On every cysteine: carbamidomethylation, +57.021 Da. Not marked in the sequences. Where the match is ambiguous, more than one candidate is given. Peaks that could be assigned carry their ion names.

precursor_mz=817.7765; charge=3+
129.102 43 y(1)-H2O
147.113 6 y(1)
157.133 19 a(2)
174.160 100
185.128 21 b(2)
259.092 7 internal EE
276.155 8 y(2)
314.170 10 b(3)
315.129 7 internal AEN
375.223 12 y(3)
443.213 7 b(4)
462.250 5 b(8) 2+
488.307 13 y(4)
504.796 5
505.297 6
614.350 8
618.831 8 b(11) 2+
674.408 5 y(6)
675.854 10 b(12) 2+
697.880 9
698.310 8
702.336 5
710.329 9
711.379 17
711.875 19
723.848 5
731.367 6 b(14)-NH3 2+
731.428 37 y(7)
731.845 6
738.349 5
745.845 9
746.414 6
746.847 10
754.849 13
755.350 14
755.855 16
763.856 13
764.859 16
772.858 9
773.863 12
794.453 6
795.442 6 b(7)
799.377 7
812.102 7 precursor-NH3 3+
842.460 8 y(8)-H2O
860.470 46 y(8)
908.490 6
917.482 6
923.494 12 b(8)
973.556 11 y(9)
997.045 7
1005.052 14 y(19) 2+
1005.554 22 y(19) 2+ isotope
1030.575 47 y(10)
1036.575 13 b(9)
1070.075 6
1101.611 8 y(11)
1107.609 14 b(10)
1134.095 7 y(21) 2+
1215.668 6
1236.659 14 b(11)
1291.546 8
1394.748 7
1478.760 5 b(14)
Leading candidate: ALEEPVRQIAENAGLEGSVIVEK - 99%
PTMs: none | Elemental formula: C106H179N29O37 | Calculated mass: 2450.3017 Da | Precursor mass error: +2.4 ppm | Neutral mass: 2450.308 Da | Stretches of unproven order: A1-L2, P5-R7, S18-V19

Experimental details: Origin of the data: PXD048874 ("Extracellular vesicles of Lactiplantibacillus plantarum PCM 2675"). Experimental condition: organism: Lactiplantibacillus plantarum; strain: PCM 2675; material: extracellular vesicles; medium: MRS agar. Peptides were produced with trypsin as the protease. Instrument | Q Exactive HF.